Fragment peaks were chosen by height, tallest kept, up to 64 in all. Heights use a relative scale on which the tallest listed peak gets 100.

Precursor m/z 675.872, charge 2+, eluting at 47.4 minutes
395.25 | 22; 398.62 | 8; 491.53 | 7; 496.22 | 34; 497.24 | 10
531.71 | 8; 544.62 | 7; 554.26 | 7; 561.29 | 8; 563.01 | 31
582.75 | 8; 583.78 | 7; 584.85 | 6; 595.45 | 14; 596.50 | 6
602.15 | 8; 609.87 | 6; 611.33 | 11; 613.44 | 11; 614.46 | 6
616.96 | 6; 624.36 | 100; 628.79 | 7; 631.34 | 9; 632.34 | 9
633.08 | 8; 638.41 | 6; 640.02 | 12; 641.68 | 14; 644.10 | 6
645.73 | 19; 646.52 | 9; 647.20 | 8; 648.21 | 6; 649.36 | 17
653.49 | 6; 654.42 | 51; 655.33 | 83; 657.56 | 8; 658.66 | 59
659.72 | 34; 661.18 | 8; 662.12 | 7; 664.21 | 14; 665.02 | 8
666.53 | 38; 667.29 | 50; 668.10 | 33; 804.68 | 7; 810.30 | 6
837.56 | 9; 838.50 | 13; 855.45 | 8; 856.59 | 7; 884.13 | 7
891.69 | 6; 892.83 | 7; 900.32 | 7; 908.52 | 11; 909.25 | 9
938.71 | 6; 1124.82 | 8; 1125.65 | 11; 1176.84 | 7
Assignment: LLSAEK(+43.01)AVTGYR (confidence 90%)
Molecular formula: C59H99N17O19
Theoretical neutral mass: 1349.7303 Da
Explained intensity: 28%
Bond coverage: 7 of 11
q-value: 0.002
Protein: Plectin (PLEC, Q15149)
Species: Homo sapiens
Precursor neutral mass: 1349.729 Da
Residues the ladder does not order: S3-E5, G10-Y11
Fragment annotation:
395.25,y3
496.22,y4
595.45,y5
666.53,y6
837.56,y7
1124.82,y10
563.01,y10 2+
855.45,b8
1176.84,b11
649.36,y6-NH3
838.50,b8-NH3
938.71,b9-H2O
667.29,prec-H2O 2+
497.24,y4 iso1
596.50,y5 iso1

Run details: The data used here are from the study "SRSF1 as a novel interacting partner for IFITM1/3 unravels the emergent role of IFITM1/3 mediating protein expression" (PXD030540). Species sampled: Homo sapiens. Sample details: strain: SiHa; material: cell lysate streptavidin pull-down eluate; time: 24 h after transfection; extract: streptavidin affinity purification; silac mix: SBP-IFITM1 pull-down vs SBP-empty vector pull-down. For digestion, trypsin was used. The peptide ions were fragmented by CID; the mass spectrometer was LTQ Orbitrap Elite. Low-resolution MS/MS; allow 0.5 m/z on fragment masses.